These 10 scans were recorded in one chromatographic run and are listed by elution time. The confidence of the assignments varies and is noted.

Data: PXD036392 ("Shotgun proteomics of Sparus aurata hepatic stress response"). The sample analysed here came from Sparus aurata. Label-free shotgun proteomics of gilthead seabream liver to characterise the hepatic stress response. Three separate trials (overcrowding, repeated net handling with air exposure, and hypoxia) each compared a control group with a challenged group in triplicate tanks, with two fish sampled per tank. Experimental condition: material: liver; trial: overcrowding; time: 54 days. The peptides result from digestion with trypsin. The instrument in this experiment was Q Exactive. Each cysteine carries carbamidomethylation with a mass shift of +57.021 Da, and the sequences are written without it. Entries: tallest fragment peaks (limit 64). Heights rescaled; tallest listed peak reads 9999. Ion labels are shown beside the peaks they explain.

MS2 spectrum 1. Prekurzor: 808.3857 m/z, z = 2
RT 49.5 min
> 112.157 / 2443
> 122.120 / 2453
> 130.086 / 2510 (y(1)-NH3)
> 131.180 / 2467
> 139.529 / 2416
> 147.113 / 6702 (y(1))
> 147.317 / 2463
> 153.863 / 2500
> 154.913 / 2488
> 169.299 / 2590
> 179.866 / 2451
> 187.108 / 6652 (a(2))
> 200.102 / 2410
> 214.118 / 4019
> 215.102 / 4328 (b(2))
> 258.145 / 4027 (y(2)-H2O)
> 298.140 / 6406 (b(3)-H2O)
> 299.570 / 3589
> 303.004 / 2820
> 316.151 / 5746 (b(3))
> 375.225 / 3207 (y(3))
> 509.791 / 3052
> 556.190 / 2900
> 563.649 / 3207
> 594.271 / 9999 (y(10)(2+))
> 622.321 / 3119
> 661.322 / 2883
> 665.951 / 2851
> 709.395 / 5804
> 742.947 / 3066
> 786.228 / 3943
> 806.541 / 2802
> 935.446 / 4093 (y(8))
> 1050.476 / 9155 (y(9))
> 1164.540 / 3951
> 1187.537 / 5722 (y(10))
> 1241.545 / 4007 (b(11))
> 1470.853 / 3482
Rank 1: DVTIHDCGTIEVEK (confidence 0.99)
Calculated mass: 1614.7559 Da

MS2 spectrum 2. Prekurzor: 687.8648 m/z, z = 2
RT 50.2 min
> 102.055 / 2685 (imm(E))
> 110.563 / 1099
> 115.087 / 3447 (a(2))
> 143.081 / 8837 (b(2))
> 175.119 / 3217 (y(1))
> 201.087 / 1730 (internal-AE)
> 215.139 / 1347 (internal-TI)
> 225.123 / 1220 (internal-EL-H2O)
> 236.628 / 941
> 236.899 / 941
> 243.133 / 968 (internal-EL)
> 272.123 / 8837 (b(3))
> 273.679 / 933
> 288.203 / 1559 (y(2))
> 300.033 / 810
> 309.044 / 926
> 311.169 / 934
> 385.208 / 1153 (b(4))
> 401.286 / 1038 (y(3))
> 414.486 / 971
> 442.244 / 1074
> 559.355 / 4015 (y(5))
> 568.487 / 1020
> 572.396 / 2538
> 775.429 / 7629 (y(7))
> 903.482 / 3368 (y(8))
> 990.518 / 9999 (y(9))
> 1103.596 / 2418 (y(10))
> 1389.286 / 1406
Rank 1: AAELSQSQ[Deamidated]GTIIR (confidence 0.98)
Calculated mass: 1373.7151 Da

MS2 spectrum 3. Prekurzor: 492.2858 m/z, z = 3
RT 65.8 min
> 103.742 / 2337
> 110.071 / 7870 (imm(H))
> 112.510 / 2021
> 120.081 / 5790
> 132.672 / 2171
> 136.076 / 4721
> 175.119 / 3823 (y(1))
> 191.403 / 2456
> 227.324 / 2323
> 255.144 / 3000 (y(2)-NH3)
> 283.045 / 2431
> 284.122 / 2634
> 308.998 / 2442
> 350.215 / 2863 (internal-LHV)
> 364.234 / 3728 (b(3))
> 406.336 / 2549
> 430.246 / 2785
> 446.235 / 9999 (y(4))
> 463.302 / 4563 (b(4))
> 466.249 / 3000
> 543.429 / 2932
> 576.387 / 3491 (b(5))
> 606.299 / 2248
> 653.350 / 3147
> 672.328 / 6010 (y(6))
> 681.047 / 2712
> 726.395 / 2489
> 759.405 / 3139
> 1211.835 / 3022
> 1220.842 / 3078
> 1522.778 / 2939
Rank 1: ILHVLLNPESSPR (confidence 0.99)
Calculated mass: 1473.8304 Da | Termini: one end was not made by the enzyme

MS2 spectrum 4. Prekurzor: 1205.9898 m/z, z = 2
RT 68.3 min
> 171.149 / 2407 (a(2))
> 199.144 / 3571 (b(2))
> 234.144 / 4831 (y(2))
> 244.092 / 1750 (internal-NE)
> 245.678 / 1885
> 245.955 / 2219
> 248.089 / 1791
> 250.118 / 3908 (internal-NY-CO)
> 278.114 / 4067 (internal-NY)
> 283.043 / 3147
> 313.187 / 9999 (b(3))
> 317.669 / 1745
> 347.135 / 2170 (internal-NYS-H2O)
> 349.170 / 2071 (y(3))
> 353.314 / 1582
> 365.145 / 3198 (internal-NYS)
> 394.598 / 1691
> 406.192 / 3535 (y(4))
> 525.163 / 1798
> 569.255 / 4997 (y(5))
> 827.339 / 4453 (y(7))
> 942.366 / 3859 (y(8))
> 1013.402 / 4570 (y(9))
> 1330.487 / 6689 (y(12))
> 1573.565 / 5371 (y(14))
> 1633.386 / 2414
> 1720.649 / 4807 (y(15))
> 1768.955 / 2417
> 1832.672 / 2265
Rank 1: VVNYSQFNESDDADEEYGDSK (confidence 0.99)
Calculated mass: 2409.9721 Da

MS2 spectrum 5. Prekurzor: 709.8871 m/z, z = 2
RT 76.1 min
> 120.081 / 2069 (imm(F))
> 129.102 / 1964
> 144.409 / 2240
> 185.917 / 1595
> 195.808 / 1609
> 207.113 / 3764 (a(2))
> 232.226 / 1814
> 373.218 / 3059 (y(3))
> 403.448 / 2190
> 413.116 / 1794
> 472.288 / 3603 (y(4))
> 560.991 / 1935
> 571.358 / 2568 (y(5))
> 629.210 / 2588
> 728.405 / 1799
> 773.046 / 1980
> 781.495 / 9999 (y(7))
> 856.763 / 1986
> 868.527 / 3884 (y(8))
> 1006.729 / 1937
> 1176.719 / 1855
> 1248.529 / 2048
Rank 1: SFTNTSPLVVPTR (confidence 0.90)
Calculated mass: 1417.7565 Da | Termini: one end was not made by the enzyme

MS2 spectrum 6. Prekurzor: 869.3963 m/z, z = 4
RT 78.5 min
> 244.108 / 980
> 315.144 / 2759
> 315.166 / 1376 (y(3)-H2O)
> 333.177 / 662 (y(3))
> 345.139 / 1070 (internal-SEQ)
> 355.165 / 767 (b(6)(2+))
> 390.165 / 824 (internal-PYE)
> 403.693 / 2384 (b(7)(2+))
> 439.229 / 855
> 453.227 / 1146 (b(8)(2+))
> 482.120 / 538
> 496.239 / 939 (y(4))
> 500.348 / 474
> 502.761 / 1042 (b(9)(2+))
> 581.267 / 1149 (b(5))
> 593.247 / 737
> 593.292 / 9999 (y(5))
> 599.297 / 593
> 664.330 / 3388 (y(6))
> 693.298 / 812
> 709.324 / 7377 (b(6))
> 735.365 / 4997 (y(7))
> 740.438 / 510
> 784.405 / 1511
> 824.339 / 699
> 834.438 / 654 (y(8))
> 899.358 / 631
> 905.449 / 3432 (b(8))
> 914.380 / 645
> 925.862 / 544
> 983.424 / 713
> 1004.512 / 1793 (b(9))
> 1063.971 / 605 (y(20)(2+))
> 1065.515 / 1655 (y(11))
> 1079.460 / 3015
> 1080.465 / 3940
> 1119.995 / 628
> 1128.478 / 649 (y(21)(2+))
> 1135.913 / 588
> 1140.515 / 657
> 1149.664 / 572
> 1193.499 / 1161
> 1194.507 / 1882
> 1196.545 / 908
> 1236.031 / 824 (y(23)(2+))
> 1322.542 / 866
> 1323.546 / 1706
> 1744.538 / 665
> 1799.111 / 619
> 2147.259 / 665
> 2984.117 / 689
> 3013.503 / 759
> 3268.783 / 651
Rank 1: NIHSEQPVVSQEYTDN[Deamidated]GHEIMGSSVAAPYEGK (confidence 0.75)

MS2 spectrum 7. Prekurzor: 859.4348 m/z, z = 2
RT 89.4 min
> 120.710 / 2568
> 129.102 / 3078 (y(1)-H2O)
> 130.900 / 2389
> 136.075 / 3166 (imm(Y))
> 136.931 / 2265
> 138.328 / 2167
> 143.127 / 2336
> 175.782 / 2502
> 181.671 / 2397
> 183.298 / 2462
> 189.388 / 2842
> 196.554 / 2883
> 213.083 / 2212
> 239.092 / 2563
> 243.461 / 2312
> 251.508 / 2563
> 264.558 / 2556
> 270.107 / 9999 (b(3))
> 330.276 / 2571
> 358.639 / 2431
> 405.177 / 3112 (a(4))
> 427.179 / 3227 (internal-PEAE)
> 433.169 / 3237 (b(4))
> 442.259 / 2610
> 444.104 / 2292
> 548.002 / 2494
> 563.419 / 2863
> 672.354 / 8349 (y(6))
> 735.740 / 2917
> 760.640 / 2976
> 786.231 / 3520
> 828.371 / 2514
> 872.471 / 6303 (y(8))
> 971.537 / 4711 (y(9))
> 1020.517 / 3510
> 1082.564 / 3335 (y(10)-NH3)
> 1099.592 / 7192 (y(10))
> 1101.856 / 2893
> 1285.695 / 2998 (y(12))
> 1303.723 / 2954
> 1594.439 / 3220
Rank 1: PGDYSVQVSLPEAEVK (confidence 0.90)
Calculated mass: 1716.8570 Da

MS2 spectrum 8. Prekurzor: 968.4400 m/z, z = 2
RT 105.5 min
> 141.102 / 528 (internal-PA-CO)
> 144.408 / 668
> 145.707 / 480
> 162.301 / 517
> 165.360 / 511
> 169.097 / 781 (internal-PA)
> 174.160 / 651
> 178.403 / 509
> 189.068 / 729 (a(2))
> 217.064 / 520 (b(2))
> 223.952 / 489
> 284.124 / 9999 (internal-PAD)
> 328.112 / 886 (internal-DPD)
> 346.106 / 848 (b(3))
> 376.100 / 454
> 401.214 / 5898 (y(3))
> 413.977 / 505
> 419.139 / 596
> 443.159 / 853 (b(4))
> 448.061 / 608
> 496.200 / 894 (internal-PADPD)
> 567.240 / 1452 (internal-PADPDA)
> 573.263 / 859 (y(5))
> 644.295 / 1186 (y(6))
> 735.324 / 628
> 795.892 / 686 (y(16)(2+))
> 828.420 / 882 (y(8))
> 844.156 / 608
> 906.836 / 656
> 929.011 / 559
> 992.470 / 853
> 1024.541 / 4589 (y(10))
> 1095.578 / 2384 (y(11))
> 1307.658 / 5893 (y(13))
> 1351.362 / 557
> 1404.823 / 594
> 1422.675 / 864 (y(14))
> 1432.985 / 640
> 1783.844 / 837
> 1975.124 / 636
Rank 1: [Formyl]-GMEPADPDAPVLAAGDPER (confidence 0.85)
Calculated mass: 1934.8680 Da

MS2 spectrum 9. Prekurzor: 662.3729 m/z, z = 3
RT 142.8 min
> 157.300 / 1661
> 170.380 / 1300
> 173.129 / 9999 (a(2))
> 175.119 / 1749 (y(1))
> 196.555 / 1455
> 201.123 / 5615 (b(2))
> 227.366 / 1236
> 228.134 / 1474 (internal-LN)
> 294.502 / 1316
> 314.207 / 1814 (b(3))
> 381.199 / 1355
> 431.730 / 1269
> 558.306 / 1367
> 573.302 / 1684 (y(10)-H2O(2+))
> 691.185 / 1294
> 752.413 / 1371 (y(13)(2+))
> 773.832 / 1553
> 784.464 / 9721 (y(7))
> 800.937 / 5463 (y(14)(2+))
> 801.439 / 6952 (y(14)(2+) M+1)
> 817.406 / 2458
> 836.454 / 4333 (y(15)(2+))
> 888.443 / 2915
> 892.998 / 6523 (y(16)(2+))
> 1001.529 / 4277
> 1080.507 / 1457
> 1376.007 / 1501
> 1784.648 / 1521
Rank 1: SLLAPLNLEIDPTIQAVR, carrying a sodium ion in place of a proton (+21.982 Da) at an undetermined site (confidence 0.40)

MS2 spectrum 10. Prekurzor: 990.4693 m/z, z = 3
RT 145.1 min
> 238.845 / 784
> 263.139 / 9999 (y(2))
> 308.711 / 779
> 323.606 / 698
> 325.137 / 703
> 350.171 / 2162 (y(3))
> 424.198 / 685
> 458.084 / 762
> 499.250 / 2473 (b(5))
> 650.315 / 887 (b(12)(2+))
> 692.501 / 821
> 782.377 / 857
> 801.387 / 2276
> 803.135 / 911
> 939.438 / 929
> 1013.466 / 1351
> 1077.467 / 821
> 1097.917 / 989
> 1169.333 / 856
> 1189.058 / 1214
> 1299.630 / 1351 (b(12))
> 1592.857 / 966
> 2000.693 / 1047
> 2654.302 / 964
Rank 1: TGKPDPGEVFRDPPFQFNTMNLMSPF (confidence 0.60)